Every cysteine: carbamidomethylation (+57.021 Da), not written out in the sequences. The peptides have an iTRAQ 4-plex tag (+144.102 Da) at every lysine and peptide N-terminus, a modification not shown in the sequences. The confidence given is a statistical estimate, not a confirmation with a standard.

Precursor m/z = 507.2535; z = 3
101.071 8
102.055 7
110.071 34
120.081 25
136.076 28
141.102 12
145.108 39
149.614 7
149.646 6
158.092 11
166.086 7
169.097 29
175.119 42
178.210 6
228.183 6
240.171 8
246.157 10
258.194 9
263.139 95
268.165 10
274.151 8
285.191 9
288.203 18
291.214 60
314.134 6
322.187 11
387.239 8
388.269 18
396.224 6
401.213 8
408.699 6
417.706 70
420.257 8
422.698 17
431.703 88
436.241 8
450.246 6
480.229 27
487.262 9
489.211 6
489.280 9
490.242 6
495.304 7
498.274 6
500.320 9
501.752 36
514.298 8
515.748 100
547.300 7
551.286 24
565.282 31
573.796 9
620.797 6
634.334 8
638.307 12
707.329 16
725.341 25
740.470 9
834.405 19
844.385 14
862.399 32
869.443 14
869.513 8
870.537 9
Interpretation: LYGCSHPAVQPF (very strong)
Chemical formula: C67[13C]3H102N17[15N]O18S | Monoisotopic mass: 1518.7411 Da | Mass error: -1.6 ppm | Explained intensity: 56% | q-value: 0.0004 | Protein: Cysteine-rich secretory protein 4 (Crisp4, E9PVG4) | Protein positions: 270-281 | Protein's organism: Mus musculus | Cleavage: one end was not made by the enzyme | Stretches of unproven order: Y2-C4
Ion assignments: 515.75: b8²⁺, 263.14: y2, 431.70: b6²⁺, 145.11: whole tag, 110.07: imm. H, 862.40: b6, 565.28: b9²⁺, 169.10: int PA, 136.08: imm. Y, 480.23: b7²⁺, 120.08: imm. F, 725.34: b5, 834.41: a6, 422.70: b6-H2O²⁺, 707.33: b5-H2O, 844.39: b6-H2O, 638.31: b4, 141.10: int PA-CO, 268.17: int PAV, 258.19: b1, 101.07: imm. Q, 166.09: y1, 396.22: int PAVQ, 620.80: b10-NH3²⁺

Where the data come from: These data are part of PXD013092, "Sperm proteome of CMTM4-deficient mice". The analysed material came from Mus musculus. Recorded for this sample: material: sperm; itraq mix: Cmtm4 knockout and wild type. Digestion of the proteins employed trypsin. Spectrometer: Q Exactive.